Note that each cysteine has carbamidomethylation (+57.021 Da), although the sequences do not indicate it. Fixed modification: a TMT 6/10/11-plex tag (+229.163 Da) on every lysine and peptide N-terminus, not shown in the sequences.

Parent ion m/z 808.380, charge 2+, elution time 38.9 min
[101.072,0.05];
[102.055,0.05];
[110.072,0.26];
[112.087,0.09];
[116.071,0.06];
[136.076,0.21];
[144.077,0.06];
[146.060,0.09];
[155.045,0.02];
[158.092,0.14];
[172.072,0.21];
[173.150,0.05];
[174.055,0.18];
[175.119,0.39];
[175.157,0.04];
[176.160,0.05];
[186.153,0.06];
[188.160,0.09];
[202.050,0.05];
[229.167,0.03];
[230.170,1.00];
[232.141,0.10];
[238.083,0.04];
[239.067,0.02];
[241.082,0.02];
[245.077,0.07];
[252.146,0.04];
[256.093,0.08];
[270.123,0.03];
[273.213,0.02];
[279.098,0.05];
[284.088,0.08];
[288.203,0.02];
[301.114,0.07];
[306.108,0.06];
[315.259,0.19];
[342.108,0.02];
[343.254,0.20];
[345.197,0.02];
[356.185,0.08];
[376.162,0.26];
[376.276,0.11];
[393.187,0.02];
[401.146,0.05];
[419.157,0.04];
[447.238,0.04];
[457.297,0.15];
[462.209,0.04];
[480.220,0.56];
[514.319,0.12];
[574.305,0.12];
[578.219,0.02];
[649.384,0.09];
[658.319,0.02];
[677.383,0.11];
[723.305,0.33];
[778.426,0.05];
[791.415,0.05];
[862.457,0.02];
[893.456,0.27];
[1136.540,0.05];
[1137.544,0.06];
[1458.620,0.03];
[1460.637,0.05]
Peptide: LNGYTDAGDSW[Dioxidation]R - 90%
Mods: dioxidation on W11
Matched intensity: 66%
Bonds covered: 9 of 11
Protein: Angiotensin-converting enzyme (Ace, P09470)
Stretches of unproven order: A7-D9
What each peak is: {"175.119": "y1", "393.187": "y2", "480.220": "y3", "723.305": "y6", "343.254": "b1", "457.297": "b2", "514.319": "b3", "677.383": "b4", "778.426": "b5", "893.456": "b6", "1136.540": "b9", "158.092": "y1-NH3", "376.162": "y2-NH3", "462.209": "y3-H2O", "578.219": "y4-NH3", "315.259": "a1", "649.384": "a4", "144.077": "int. NG-CO", "172.072": "int. NG", "306.108": "int. SW[Dioxidation]", "112.087": "R-NH3 immonium", "136.076": "Y immonium", "230.170": "whole tag", "1137.544": "b9 isotope"}

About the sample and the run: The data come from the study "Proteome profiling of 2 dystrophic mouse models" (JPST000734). Material from Mus musculus was analysed. Sample conditions: strain: C57BL/6 background; material: tibialis anterior muscle; health: mixed: healthy and Duchenne muscular dystrophy models; time: 80 weeks of age; multiplexed genotypes: wild type, mdx, mdx52 (3 mice each); fraction: IEF fraction 24. Proteolysis: trypsin. How were the spectra acquired? On Q Exactive, using HCD.